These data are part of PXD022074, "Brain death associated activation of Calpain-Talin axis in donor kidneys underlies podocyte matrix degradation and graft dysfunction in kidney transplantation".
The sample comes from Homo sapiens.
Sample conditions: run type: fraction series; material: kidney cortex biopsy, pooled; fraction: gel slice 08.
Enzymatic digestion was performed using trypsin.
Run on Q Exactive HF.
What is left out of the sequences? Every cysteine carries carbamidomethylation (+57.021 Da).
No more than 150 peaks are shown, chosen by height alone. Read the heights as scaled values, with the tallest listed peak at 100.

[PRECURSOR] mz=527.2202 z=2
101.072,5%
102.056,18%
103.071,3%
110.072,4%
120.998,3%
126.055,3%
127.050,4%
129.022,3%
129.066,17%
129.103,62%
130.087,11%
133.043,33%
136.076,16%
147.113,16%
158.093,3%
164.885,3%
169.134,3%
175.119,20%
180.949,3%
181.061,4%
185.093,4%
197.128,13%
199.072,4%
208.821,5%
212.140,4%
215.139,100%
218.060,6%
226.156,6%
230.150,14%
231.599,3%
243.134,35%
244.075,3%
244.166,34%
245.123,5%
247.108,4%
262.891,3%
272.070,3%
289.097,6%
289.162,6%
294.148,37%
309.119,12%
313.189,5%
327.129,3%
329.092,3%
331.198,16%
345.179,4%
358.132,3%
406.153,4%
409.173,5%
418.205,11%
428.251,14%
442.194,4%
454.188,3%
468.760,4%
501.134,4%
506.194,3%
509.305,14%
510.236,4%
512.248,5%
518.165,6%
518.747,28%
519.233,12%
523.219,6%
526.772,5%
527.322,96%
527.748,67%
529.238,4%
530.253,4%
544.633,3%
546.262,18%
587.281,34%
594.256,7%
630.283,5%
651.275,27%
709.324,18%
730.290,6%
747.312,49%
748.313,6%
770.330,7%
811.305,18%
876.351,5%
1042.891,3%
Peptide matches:
- LECGANDM[+15.9949]K | very strong, 99%
Species: Homo sapiens | Neutral mass: 1052.426 Da
Peak assignments: 102.056 = imm E, 129.103 = y1-H2O, 130.087 = y1-NH3, 133.043 = imm C(cam), 147.113 = y1, 215.139 = a2, 230.150 = y2-CH4SO, 243.134 = b2, 289.097 = int CGA, 294.148 = y2, 345.179 = y3-CH4SO, 406.153 = y7 2+, 409.173 = y3, 506.194 = y4-NH3, 523.219 = y4, 587.281 = y6-CH4SO, 594.256 = y5, 651.275 = y6, 747.312 = y7-CH4SO, 748.313 = y7-CH4SO M+1, 811.305 = y7, 876.351 = y8-CH4SO